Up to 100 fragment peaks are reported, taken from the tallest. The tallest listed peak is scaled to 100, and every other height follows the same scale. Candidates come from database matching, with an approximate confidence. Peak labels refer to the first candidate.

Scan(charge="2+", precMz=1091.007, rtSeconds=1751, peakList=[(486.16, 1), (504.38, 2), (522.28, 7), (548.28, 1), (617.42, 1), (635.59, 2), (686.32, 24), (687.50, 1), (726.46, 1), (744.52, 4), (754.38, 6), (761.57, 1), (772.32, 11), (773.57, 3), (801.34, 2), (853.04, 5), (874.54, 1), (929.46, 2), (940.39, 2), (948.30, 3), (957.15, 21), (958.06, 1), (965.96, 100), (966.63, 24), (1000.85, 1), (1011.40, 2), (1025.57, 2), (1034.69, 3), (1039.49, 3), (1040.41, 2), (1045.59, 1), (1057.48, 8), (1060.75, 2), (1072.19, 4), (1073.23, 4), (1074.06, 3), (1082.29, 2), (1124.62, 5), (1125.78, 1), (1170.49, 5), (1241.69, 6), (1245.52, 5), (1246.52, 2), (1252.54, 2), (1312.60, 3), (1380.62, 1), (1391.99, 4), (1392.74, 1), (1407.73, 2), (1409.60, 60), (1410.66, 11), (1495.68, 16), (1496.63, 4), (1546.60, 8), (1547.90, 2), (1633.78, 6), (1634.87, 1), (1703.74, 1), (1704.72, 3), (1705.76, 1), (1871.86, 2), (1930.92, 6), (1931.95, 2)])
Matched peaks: y5 686.32; y6 801.34; y7 929.46; y8 1057.48; y9 1170.49; y10 1241.69; y11 1312.60; y12 1409.60; y13 1546.60; y14 1633.78; y15 1704.72; y15²⁺ 853.04; y17 1930.92; y17²⁺ 965.96; y18²⁺ 1034.69; b5 548.28; b7 772.32; b10 1011.40; b11 1124.62; b14 1495.68; b17 1871.86; y8-H2O 1039.49; y17-H2O²⁺ 957.15; b7-H2O 754.38; a7 744.52; y5 isotope 687.50; b11 isotope 1125.78; y12 isotope 1410.66; b14 isotope 1496.63; y14 isotope 1634.87; y15 isotope 1705.76; y17 isotope 1931.95
Shortlist: {"IHPEASHPAAIQQDSC(cam)EER(+6)": "99%"}
Mods: carbamidomethylation on C16 and a heavy SILAC label on R19 | Chemical formula: C83[13C]6H139N29O33S | Monoisotopic mass: 2180.0012 Da | Share of listed intensity explained: 79% | Bond coverage: 14 of 18 | Protein: Protein Niban 1 (Niban1, Q3UW53) | Neutral mass: 2179.999 Da | Order not shown by the fragments: P3-E4, S15-E17, E18-R19

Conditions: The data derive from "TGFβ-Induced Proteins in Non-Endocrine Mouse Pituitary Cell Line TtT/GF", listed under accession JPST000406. organism=Mus musculus. The sample: strain: TtT/GF; material: cultured cells; silac mix: vehicle (light) and SB431542 TGFβ receptor I inhibitor (heavy); fraction: fraction 6. The proteins underwent trypsin digestion. Spectra were acquired on LTQ Orbitrap. Fragments were measured at unit resolution, so match them within 0.5 m/z.